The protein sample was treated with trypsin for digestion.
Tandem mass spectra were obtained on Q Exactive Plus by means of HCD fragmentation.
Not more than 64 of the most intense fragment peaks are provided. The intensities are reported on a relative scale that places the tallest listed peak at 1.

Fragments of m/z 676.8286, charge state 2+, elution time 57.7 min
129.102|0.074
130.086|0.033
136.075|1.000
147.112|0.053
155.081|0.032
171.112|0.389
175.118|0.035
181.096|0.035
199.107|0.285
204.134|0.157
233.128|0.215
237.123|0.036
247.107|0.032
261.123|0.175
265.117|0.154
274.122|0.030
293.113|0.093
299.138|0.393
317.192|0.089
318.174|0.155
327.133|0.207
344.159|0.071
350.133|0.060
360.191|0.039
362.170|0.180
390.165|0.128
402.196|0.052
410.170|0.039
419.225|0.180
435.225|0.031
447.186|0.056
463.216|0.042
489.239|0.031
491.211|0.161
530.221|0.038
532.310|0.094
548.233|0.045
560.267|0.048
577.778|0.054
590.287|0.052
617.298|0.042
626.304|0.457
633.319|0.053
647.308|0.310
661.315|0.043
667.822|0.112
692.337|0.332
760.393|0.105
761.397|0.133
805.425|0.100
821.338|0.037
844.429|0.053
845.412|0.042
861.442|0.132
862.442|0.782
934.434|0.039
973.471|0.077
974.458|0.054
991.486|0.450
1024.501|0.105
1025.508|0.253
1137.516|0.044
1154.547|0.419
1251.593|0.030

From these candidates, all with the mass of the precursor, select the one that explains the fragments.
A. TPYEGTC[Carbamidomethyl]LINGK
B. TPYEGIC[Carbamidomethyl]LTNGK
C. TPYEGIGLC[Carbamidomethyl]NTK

The peptide is TPYEGIC[Carbamidomethyl]LTNGK (B). Per candidate, the matched b and y ions number 14 for A, 19 for B and 14 for C.

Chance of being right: 0.99
Peak identities:
147.112 y1
204.134 y2
318.174 y3
419.225 y4
532.310 y5
692.337 y6
805.425 y7
862.442 y8
991.486 y9
1154.547 y10
577.778 y10^2
1251.593 y11
626.304 y11^2
199.107 b2
362.170 b3
491.211 b4
548.233 b5
661.315 b6
934.434 b8
129.102 y1-18
130.086 y1-17
402.196 y4-17
844.429 y8-18
845.412 y8-17
973.471 y9-18
974.458 y9-17
1137.516 y10-17
617.298 y11-18^2
181.096 b2-18
344.159 b3-18
530.221 b5-18
171.112 a2
463.216 a4
633.319 a6
667.822 precursor-18^2
233.128 PY-28 internal
261.123 PY internal
265.117 YE-28 internal
274.122 IC[Carbamidomethyl] internal
293.113 YE internal
350.133 YEG internal
390.165 PYE internal
447.186 PYEG internal
560.267 PYEGI internal
136.075 Y immonium